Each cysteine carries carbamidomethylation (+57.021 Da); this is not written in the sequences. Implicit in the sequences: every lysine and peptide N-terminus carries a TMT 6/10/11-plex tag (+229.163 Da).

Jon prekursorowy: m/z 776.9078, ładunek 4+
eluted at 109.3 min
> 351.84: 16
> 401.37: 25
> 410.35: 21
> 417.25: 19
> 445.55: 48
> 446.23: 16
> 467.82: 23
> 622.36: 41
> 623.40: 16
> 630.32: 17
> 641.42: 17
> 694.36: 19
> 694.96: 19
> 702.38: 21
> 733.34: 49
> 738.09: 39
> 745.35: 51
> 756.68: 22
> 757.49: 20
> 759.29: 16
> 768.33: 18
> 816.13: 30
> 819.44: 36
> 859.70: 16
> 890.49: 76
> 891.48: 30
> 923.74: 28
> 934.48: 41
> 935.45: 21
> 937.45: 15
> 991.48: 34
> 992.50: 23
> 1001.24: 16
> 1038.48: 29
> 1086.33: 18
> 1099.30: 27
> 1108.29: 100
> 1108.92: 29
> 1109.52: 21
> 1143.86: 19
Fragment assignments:
1108.29	y28 2+
890.49	b7
622.36	y6
934.48	y10
738.09	b15 2+
819.44	b6
991.48	y11
816.13	y20 2+
891.48	b7 iso1
923.74	y23 2+
467.82	y10 2+
992.50	y11 iso1
935.45	y10 iso1
702.38	b5-H2O
694.96	y16 2+
1143.86	y29 2+
1086.33	b25 2+
630.32	b12 2+
1001.24	b23 2+
759.29	y18 2+
623.40	y6 iso1
859.70	y21 2+
Match: AGFQSVAPSGGAGASGGAGAAAALGPGGTPGPPVR (confidence 90%)
Mods: only the fixed ones
Chemical formula: C131[13C]4H215N40[15N]O43
Precursor mass error: +0.6 ppm
Matched intensity: 59%
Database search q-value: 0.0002
Observed mass: 3103.602 Da
Stretches of unproven order: A1-V6, P8-A12, G13-A14, A18-G19, P26-T29, P30-R35

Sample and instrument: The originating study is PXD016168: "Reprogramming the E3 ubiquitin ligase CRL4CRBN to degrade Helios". Sample organism: Homo sapiens. Experimental condition: run type: fraction series; strain: Jurkat; material: cells; health: T-cell acute lymphoblastic leukemia cell line; time: 4 hours; tmt channels: vehicle (DMSO) x3, ALV1 1 µM, ALV2 1 µM; fraction: 4. Peptides were produced with trypsin as the protease. MS2 spectra: CID, acquired on Orbitrap Fusion Lumos. The fragment scans are low resolution (about ±0.5 m/z).